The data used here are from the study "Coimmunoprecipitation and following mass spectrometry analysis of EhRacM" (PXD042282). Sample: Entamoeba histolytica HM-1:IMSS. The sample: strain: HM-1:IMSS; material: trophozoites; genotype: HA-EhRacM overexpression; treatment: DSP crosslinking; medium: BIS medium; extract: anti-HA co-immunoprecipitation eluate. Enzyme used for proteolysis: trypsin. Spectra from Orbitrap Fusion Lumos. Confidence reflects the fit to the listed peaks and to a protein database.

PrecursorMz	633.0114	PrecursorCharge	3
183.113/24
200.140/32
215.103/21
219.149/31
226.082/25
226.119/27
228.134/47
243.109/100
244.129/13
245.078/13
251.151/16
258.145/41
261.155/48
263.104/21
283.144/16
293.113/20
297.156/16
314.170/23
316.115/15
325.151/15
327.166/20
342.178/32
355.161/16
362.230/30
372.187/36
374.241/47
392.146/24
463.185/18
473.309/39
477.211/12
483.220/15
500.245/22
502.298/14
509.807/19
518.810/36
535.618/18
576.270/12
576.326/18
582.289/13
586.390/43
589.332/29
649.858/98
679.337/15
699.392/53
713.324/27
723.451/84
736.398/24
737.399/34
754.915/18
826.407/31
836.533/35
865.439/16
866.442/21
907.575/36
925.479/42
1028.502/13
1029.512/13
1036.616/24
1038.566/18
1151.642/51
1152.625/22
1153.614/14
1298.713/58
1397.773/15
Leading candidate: SGLNQVFDEAIHIVLNK
Reliability: very high, 99%
Mods: none | Elemental formula: C85H137N23O26 | Bonds covered: 13 of 16 | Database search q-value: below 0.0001 | Observed mass: 1896.012 Da
Ion assignments: 243.109 = internal-NQ, 649.858 = y11++, 723.451 = y6+, 1298.713 = y11+, 699.392 = y12++, 1151.642 = y10+, 261.155 = y2+, 228.134 = internal-LN, 374.241 = y3+, 586.390 = y5+, 258.145 = b3+, 473.309 = y4+, 907.575 = y8+, 372.187 = b4+, 518.810 = y9++, 836.533 = y7+, 200.140 = internal-LN-CO, 342.178 = internal-NQV, 362.230 = y6++, 1036.616 = y9+, 392.146 = internal-FDE, 314.170 = internal-EAI, 500.245 = b5+, 263.104 = internal-FD, 509.807 = y9-H2O++, 463.185 = internal-FDEA, 576.326 = y10++, 754.915 = y13-NH3++, 355.161 = b4-NH3+, 251.151 = internal-IH, 1397.773 = y12+, 316.115 = internal-DEA, 483.220 = b5-NH3+, 244.129 = y2-NH3+, 582.289 = b6-NH3+, 245.078 = internal-DE